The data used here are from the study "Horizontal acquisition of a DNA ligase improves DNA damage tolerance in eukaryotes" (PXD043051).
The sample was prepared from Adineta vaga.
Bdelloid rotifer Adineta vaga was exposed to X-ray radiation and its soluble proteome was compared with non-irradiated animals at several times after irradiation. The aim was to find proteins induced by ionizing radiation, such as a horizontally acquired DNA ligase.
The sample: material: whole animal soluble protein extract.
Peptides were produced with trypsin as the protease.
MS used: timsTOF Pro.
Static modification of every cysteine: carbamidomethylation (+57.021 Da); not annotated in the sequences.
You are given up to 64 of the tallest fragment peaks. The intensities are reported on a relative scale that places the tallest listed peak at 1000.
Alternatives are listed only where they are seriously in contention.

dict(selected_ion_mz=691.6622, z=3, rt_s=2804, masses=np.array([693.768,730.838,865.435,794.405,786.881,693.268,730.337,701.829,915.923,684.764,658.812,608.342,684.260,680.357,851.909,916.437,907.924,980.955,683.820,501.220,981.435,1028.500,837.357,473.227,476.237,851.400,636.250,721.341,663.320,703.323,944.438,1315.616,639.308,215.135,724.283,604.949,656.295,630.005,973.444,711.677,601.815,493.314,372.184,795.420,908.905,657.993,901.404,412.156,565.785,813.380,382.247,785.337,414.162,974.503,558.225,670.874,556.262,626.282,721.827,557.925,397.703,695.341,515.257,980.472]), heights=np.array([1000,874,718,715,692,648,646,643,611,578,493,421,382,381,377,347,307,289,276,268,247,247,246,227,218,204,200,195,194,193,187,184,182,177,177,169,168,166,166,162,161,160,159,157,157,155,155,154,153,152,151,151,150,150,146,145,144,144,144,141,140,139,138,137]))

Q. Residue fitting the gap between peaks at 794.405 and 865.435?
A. The residue mass of alanine (A) is 71.037, which matches the gap of 71.030.

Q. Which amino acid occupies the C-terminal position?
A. Residue: lysine (K).

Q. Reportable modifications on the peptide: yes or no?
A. Yes. Mods: deamidation on N8.

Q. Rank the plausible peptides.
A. IEEELGSN(deam)ATYAGEDAFKK - 95%

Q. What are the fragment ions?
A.
215.135  a2
397.703  y7^2
473.227  a4
493.314  y4
501.220  b4
608.342  y5
701.829  y13^2
721.341  y14-18^2
721.827  y14-17^2
730.337  y14^2
730.838  y14^2 M+1
786.881  y15^2
794.405  y7
851.400  y16^2
851.909  y16^2 M+1
865.435  y8
915.923  y17^2
1028.500  y9
1315.616  y12

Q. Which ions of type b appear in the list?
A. b4.

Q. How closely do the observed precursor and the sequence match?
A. Expected m/z 691.6601; deviation +3.0 ppm.

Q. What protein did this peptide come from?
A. Enolase (OKA104_LOCUS3415, A0A815GCP4, Adineta steineri), residues 417 to 435.